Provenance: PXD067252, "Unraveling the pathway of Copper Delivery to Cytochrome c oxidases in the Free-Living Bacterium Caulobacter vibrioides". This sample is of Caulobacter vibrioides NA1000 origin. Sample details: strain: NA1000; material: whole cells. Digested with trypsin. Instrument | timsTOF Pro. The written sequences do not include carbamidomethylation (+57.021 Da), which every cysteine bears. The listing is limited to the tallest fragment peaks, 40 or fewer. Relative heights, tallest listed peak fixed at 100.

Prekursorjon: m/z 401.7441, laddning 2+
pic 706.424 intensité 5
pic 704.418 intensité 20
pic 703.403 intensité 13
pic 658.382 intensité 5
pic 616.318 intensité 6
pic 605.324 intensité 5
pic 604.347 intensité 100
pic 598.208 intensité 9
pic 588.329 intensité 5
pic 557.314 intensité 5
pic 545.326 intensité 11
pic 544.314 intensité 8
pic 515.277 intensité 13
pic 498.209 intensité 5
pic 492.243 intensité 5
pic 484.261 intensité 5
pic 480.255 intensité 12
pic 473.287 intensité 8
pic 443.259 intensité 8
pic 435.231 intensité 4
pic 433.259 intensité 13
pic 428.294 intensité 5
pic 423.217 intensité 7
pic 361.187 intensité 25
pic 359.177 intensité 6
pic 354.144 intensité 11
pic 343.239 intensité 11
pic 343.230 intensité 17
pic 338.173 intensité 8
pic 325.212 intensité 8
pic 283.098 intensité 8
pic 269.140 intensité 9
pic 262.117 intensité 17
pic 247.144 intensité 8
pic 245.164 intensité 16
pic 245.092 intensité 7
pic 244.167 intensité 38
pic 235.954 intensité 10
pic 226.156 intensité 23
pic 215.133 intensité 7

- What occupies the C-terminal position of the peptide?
  Lysine [K].

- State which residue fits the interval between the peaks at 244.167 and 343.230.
  A gap of 99.063 fits valine (V), residue mass 99.068.

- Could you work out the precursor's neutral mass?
  A neutral mass of 801.474 Da follows from (m/z − 1.00728) × 2.

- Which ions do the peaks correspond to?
  226.156 -> y2-H2O | 244.167 -> y2 | 343.230 -> y3 | 361.187 -> internal VFN | 604.347 -> y5 | 703.403 -> y6

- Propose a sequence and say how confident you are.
  VVFNVPK
Match probability: 98%
Other possibilities: none

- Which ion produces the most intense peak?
  The peak at m/z 604.347 is the ion y5, which here means the last 5 residues (FNVPK), charge 1+.

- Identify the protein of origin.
  TonB-dependent receptor (CCNA_03574, A0A0H3CDQ6), residues 607 to 613.

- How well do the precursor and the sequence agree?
  Theoretical m/z = 401.7447, thus error = -1.5 ppm.